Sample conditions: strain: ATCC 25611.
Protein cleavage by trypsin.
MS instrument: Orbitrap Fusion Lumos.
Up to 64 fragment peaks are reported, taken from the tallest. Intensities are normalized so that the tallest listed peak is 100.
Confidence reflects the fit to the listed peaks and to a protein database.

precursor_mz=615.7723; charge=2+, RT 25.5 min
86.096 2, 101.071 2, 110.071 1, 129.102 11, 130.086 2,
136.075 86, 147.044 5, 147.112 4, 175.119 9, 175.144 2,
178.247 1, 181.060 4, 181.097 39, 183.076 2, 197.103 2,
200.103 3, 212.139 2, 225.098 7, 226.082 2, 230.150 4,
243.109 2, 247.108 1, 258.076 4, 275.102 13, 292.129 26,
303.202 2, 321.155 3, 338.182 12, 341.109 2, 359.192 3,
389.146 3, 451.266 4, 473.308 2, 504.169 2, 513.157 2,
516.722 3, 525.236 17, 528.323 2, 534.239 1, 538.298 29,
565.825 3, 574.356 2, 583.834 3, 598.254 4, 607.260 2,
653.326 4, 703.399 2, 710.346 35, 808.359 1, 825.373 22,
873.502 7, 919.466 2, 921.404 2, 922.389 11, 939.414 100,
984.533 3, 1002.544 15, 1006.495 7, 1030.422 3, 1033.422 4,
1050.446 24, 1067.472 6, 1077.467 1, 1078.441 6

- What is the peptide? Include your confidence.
  YQNDGDSIYR, secure

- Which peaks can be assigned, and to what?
  y8 (939.41), Y immonium (136.08), y6 (710.35), y4 (538.30), b2 (292.13), y9-NH3 (1050.45), y7 (825.37), y9-H2O²⁺ (525.24), b2-NH3 (275.10), y2 (338.18), y8-NH3 (922.39), y1 (175.12), y9 (1067.47), y5 (653.33), y3 (451.27), y2-NH3 (321.16), b3-NH3 (389.15), y8-H2O (921.40), Q immonium (101.07), parent-NH3²⁺ (607.26), QN internal (243.11), L/I immonium (86.10), b4-NH3 (504.17), y9²⁺ (534.24)

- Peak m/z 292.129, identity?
  m/z 292.129 is identified as b2, representing the first 2 residues (YQ), charge 1+.

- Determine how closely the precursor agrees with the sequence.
  Using the theoretical m/z of 615.7729, one obtains an error of -1.0 ppm.

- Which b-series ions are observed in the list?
  b2.

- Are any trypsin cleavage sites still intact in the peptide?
  There are none.